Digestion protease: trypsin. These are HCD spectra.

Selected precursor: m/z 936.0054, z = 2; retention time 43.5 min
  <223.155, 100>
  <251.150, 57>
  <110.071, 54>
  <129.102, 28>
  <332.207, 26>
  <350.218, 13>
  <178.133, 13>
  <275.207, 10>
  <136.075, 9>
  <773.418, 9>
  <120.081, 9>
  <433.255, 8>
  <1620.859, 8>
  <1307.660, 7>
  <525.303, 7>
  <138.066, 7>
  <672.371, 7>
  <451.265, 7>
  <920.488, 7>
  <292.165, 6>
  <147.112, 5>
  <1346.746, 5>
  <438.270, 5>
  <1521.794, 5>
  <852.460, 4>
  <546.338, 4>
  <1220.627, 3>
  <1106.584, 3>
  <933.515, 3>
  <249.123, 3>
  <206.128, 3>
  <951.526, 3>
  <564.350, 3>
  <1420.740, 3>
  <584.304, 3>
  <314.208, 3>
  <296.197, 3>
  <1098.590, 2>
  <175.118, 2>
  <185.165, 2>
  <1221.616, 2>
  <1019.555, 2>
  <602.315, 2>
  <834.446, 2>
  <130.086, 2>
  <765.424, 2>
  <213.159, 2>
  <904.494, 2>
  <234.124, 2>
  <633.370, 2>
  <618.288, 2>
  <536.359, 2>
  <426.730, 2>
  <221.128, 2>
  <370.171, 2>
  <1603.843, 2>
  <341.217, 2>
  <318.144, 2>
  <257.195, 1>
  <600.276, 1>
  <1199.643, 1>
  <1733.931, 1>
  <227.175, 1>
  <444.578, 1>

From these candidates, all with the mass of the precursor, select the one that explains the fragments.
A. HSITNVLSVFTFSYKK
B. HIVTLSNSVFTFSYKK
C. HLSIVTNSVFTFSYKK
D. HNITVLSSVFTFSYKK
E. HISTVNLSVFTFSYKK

HIVTLSNSVFTFSYKK, option B. For the b and y ions, the match counts are 16 for A, 25 for B, 21 for C, 16 for D and 18 for E.

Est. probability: 99%
What each peak is:
- 110.071: H immonium
- 120.081: F immonium
- 129.102: y1-H2O
- 130.086: y1-NH3
- 136.075: Y immonium
- 147.112: y1
- 185.165: internal IV-CO
- 213.159: internal IV
- 221.128: internal FT-CO
- 223.155: a2
- 249.123: internal FT
- 251.150: b2
- 257.195: y2-H2O
- 275.207: y2
- 292.165: internal YK
- 296.197: internal IVT-H2O
- 314.208: internal IVT
- 332.207: b3-H2O
- 350.218: b3
- 426.730: b8++
- 433.255: b4-H2O
- 438.270: y3
- 451.265: b4
- 525.303: y4
- 546.338: b5-H2O
- 564.350: b5
- 633.370: b6-H2O
- 672.371: y5
- 765.424: b7
- 773.418: y6
- 834.446: b8-H2O
- 852.460: b8
- 920.488: y7
- 933.515: b9-H2O
- 951.526: b9
- 1019.555: y8
- 1098.590: b10
- 1106.584: y9
- 1199.643: b11
- 1220.627: y10
- 1307.660: y11
- 1420.740: y12
- 1521.794: y13
- 1603.843: y14-NH3
- 1620.859: y14
- 1733.931: y15